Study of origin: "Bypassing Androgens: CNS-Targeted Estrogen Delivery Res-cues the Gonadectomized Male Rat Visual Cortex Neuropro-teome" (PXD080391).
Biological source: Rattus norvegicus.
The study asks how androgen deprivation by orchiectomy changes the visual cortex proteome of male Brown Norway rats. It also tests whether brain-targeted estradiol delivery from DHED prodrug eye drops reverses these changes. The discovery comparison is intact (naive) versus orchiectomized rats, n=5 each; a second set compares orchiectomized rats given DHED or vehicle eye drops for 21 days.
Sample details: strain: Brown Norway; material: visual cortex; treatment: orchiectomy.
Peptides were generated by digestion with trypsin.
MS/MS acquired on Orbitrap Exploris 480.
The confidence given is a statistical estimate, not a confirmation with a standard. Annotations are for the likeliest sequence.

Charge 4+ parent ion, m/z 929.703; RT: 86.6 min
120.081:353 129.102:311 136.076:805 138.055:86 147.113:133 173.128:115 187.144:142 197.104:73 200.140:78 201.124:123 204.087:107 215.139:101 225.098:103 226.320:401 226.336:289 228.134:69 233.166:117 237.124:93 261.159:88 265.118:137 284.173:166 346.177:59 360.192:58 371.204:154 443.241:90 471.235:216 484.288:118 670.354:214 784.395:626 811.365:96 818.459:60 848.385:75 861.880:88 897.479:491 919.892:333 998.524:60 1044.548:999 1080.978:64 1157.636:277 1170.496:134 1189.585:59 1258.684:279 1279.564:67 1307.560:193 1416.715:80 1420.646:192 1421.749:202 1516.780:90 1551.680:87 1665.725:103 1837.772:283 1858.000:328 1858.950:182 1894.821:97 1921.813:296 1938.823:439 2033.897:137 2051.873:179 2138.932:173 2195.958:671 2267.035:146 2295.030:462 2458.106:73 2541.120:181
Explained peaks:
* 147.113 = y1 +K
* 284.173 = y2 +H
* 371.204 = y3 +S
* 484.288 = y4 +L
* 670.354 = y6 +GE
* 784.395 = y7 +N
* 897.479 = y8 +L
* 1044.548 = y9 +F
* 1157.636 = y10 +I
* 1258.684 = y11 +T
* 1421.749 = y12 +Y
* 471.235 = b4
* 811.365 = b7 +PQD
* 1170.496 = b10 +C[Carbamidomethyl]AQ
* 1307.560 = b11 +H
* 1420.646 = b12 +L
* 1551.680 = b13 +M
* 1665.725 = b14 +N
* 861.880 = b15^2 +G
* 1837.772 = b16 +D
* 1938.823 = b17 +T
* 2138.932 = b19 +LS
* 2195.958 = b20 +G
* 2295.030 = b21 +V
* 2458.106 = b22 +Y
* 129.102 = y1-H2O
* 1921.813 = b17-NH3
* 2033.897 = b18-H2O
* 2541.120 = b23-H2O
* 443.241 = a4
* 1279.564 = a11
* 2267.035 = a21
* 173.128 = int(LS-CO)
* 187.144 = int(TL-CO)
* 197.104 = int(SH-CO)
* 200.140 = int(LN-CO)
* 201.124 = int(LS)
* 215.139 = int(TL)
* 225.098 = int(SH)
* 228.134 = int(LN)
* 233.166 = int(IF-CO)
* 237.124 = int(YT-CO)
* 261.159 = int(IF)
* 265.118 = int(YT)
* 120.081 = imm(F)
* 136.076 = imm(Y)
Potential peptides:
1. VFSHPQDC[Carbamidomethyl]AQHLMNGDTLSGVYTIFLNGELSHK (confidence 90%)
Modifications: carbamidomethylation on C8 | Chemical formula: C163H247N45O51S2 | Cleavages seen: 23 of 32 | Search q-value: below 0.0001 | Protein's organism: Rattus norvegicus | Measured neutral mass: 3714.783 Da | Order taken from the database: V1-H4, P5-D7, C8-Q10, L18-S19, G28-E29